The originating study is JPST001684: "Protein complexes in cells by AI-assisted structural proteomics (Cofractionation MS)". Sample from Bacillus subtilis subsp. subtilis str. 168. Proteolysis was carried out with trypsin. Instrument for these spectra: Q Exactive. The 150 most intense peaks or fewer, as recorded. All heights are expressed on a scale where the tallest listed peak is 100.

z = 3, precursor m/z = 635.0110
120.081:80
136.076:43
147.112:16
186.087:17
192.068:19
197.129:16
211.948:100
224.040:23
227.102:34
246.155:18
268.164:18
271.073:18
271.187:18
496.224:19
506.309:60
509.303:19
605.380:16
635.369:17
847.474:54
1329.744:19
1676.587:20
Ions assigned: 246.155 y2+ +GR[+14.0157] | 506.309 y4+ +FL | 605.380 y5+ +V | 847.474 y8+ +GGQ | 268.164 b3+ +LGP | 509.303 b5+ +LQ | 186.087 GQ internal | 120.081 F immonium
Possible sequences:
#1 LGPLQFGQSQGGQVFLGR[+14.0157] | 0.40
#2 another sequence or form | 0.60